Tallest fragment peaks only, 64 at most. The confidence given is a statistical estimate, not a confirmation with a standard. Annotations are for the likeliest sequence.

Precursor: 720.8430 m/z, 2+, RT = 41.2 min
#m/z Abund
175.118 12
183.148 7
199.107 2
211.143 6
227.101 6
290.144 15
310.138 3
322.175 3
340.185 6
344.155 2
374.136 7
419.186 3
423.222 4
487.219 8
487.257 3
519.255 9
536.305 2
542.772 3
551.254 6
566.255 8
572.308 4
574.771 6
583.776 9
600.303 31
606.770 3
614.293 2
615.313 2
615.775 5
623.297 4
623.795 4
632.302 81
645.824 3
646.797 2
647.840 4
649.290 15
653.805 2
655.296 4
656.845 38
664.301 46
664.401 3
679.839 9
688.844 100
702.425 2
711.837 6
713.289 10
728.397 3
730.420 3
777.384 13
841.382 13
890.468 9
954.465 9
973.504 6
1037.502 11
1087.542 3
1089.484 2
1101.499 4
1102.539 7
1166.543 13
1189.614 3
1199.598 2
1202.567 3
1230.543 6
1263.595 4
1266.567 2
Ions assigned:
175.118: y1
183.148: a2
211.143: b2
290.144: y2
322.175: b3-H2O
340.185: b3
374.136: int PEM[Oxidation]
419.186: y3
423.222: b4-CH4SO
487.219: b4
519.255: y8-CH4SO++
536.305: b5-CH4SO
551.254: y8++
566.255: y4
572.308: a5
583.776: y9-CH4SO++
600.303: b5
606.770: y9-H2O++
615.313: int PEM[Oxidation]LK
615.775: y9++
632.302: y10-CH4SO++
649.290: y5-CH4SO
655.296: y10-H2O++
664.301: y10++
664.401: b6-CH4SO
688.844: prec-CH4SO++
711.837: prec-H2O++
713.289: y5
728.397: b6
777.384: y6-CH4SO
841.382: y6
890.468: y7-CH4SO
954.465: y7
1037.502: y8-CH4SO
1087.542: b9-CH4SO
1101.499: y8
1166.543: y9-CH4SO
1202.567: b10-CH4SO
1230.543: y9
1263.595: y10-CH4SO
1266.567: b10
Top hit: LPEM[Oxidation]LKM[Oxidation]FEDR [99%]
PTMs: oxidation on M4 and oxidation on M7 | Monoisotopic mass: 1439.6789 Da | Error: -5.2 ppm | Share of listed intensity explained: 81% | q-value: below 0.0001 | Source protein: Glutathione S-transferase class-mu 26 kDa isozyme (P08515) | Species: Schistosoma japonicum | Order not fixed by the main ion series: none

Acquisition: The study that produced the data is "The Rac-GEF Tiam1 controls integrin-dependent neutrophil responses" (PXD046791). Organism of origin: Mus musculus. Conditions of this sample: material: neutrophils; treatment: fMLP; bait GST-Rac1-G15A; extract: GST-Rac1-G15A pull-down, high-pH reversed-phase fractions. The enzyme used for digestion was trypsin. Instrument: Orbitrap Fusion Lumos (fragmentation by HCD).